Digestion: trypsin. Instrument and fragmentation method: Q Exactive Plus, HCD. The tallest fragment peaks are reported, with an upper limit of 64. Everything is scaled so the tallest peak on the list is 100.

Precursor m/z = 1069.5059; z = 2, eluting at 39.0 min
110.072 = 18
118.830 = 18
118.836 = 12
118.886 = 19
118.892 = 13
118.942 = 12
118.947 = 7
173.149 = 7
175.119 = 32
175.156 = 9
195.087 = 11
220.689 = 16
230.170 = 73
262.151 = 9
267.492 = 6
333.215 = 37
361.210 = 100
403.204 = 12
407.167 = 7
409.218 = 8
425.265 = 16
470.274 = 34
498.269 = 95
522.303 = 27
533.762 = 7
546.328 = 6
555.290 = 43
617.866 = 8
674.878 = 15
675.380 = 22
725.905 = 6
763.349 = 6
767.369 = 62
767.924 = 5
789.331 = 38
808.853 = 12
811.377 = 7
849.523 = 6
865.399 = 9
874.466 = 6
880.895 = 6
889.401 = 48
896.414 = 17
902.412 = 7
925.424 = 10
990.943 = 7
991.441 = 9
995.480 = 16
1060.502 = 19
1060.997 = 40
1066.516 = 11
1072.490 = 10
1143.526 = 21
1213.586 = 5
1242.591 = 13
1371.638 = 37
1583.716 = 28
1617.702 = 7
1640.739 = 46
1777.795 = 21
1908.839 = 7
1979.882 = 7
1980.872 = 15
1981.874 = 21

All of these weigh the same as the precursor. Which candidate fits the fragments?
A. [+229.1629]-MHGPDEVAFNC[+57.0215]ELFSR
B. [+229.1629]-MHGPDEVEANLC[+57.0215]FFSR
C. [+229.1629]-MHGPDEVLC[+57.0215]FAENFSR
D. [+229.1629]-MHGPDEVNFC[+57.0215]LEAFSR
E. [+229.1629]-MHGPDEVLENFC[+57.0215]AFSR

Choose A, [+229.1629]-MHGPDEVAFNC[+57.0215]ELFSR. Matched b and y ions by option: 25 for A, 17 for B, 17 for C, 17 for D and 17 for E.

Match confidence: 99%
What each peak is: immonium H at 110.072, y1 at 175.119, HG internal at 195.087, cleaved tag at 230.170, y2 at 262.151, a1 at 333.215, b1 at 361.210, HGPD internal at 407.167, y3 at 409.218, a2 at 470.274, b2 at 498.269, y4 at 522.303, b8^2 at 533.762, b3 at 555.290, b5 at 767.369, b12^2 at 808.853, y6 at 811.377, b13^2 at 865.399, y15-NH3^2 at 880.895, y15^2 at 889.401, b6 at 896.414, y7 at 925.424, b7 at 995.480, prec-H2O^2 at 1060.502, prec-NH3^2 at 1060.997, b8 at 1066.516, y8 at 1072.490, y9 at 1143.526, b9 at 1213.586, y10 at 1242.591, y11 at 1371.638, y13 at 1583.716, y14 at 1640.739, y15 at 1777.795